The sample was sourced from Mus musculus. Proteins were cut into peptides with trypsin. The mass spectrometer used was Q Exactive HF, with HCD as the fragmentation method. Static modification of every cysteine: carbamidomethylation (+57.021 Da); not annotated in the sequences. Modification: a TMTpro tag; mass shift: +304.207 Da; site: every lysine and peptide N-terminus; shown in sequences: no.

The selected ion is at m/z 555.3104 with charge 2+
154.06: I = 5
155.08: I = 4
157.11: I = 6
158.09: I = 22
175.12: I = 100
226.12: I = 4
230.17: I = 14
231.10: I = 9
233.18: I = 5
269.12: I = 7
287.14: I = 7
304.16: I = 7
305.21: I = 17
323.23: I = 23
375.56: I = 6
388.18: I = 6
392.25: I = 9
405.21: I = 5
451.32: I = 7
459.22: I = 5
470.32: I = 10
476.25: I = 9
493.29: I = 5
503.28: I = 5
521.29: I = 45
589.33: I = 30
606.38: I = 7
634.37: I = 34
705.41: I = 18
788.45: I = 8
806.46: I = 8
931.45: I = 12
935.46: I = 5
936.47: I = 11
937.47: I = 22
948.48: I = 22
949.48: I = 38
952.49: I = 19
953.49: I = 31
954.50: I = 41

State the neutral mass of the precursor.
The expression (m/z − 1.00728) × 2 evaluates to 1108.606 Da.

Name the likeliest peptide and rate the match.
SEIATER
Match probability: 0.99

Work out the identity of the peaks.
157.11 = y_1-H2O, 158.09 = y_1-NH3, 175.12 = y_1, 231.10 = internal-TE, 287.14 = y_2-NH3, 304.16 = y_2, 305.21 = cleaved tag, 388.18 = y_3-NH3, 392.25 = b_1, 405.21 = y_3, 459.22 = y_4-NH3, 476.25 = y_4, 493.29 = a_2, 503.28 = b_2-H2O, 521.29 = b_2, 589.33 = y_5, 606.38 = a_3, 634.37 = b_3, 705.41 = b_4, 788.45 = b_5-H2O, 806.46 = b_5